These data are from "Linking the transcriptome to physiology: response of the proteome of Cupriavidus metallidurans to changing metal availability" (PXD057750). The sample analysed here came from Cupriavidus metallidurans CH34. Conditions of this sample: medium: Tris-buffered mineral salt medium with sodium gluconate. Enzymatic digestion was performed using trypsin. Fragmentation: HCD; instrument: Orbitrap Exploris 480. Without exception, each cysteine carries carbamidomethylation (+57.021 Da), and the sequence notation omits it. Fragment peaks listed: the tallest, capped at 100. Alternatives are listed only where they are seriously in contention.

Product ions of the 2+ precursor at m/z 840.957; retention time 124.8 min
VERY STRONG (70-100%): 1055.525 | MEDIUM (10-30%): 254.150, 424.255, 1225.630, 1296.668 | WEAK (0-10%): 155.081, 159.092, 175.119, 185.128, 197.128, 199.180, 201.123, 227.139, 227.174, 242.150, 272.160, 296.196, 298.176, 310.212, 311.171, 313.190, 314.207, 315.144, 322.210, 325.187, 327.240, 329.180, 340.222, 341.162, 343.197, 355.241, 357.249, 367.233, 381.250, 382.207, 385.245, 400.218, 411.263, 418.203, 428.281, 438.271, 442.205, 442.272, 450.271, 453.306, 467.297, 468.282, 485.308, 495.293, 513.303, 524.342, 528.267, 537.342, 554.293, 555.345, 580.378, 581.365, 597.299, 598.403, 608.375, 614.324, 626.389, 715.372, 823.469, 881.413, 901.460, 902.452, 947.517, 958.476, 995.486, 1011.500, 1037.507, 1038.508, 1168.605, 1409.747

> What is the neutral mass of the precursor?
Subtract 1.00728 from the m/z and multiply the result by 2: 1679.899 Da.

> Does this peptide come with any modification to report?
Nope.

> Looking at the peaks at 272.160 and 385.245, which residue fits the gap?
The distance between the peaks is 113.085, which fits the residue mass of leucine or isoleucine (L/I), 113.084.

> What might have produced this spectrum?
ASLLAGLPGWTPVQDR [99%]

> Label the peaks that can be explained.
{"y_9": 1055.525, "y_11": 1225.630, "b_3-H2O": 254.150, "y_12": 1296.668, "y_5": 614.324, "y_1": 175.119, "b_6-H2O": 495.293, "b_3": 272.160, "b_6": 513.303, "y_6": 715.372, "y_8": 958.476, "internal-LAG": 242.150, "y_9^2": 528.267, "y_9-NH3": 1038.508, "imm(W)": 159.092, "a_6": 485.308, "b_4": 385.245, "y_10": 1168.605, "internal-PVQ": 325.187, "b_4-H2O": 367.233, "y_9-H2O": 1037.507, "y_7": 901.460, "y_5-NH3": 597.299, "internal-LA": 185.128, "a_4": 357.249, "b_7-H2O": 608.375, "internal-SLL": 314.207, "y_13": 1409.747, "internal-SLL-H2O": 296.196, "internal-SL": 201.123, "internal-PGW": 341.162, "internal-LL": 227.174, "internal-PG": 155.081, "internal-LL-CO": 199.180, "b_7": 626.389, "internal-TPV": 298.176, "internal-PGWT": 442.205, "y_3": 418.203, "b_5-H2O": 438.271, "internal-PV": 197.128}

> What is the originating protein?
Putative pterin-4-alpha-carbinolamine dehydratase (phhB, Q1LHH0), residues 36 to 51.